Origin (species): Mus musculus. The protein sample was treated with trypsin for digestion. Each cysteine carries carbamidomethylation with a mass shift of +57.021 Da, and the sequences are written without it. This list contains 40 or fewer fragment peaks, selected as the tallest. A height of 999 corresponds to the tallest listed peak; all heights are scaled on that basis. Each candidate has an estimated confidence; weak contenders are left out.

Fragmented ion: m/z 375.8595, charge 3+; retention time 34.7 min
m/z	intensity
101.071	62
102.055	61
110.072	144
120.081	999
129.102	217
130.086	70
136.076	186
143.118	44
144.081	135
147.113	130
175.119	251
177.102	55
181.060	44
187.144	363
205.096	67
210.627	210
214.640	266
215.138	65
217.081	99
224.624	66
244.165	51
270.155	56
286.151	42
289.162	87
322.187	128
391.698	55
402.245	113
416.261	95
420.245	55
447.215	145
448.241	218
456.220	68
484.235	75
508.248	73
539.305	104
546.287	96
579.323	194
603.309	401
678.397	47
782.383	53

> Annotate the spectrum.
imm(E) 102.055 | imm(H) 110.072 | y1 175.119 | a2 187.144 | b2 215.138 | y4²⁺ 270.155 | y2 289.162 | y6²⁺ 391.698 | y3 402.245 | y7-H2O²⁺ 447.215 | y7²⁺ 456.220 | y4 539.305 | y6 782.383

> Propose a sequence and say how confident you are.
TLENEHLNR (prob. 0.99)

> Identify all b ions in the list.
b2.

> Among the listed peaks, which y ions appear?
y1, y2, y3, y4, y6 and y7.

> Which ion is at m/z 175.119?
m/z 175.119 is identified as y1, representing the last residue (R), charge 1+.

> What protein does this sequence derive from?
Vesicle transport through interaction with t-SNAREs homolog 1B (Vti1b, O88384), residues 116 to 124.